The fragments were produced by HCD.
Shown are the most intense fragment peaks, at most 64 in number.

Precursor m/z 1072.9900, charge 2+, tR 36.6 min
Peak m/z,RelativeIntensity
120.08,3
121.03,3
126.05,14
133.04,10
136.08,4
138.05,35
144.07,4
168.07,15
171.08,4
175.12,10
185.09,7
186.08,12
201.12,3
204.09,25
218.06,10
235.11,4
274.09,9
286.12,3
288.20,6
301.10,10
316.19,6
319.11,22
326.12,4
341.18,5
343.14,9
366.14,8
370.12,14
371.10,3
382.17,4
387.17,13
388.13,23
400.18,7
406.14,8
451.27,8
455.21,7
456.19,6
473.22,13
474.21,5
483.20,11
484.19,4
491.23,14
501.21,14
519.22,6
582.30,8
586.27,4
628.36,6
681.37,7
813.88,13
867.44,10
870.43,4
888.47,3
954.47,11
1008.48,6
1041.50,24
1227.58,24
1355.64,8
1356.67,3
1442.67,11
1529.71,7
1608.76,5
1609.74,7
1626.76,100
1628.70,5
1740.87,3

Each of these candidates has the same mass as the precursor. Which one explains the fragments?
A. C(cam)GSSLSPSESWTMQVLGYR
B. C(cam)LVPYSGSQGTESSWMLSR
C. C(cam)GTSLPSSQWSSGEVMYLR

It's C: C(cam)GTSLPSSQWSSGEVMYLR. Ion types: b and y; matched: 2 for A, 1 for B and 19 for C.

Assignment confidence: 0.99
Matched peaks: a1 133.04, imm(Y) 136.08, y1 175.12, int. PS 185.09, int. SL 201.12, b2 218.06, y2 288.20, b3-H2O 301.10, b3 319.11, b4-H2O 388.13, int. PSSQ 400.18, b4 406.14, y3 451.27, a5 491.23, b5-H2O 501.21, b5 519.22, y4 582.30, y5 681.37, y14++ 813.88, y7 867.44, y15++ 870.43, y8 954.47, y9 1041.50, y10 1227.58, y11 1355.64, y12 1442.67, y13 1529.71, y14-H2O 1608.76, y14-NH3 1609.74, y14 1626.76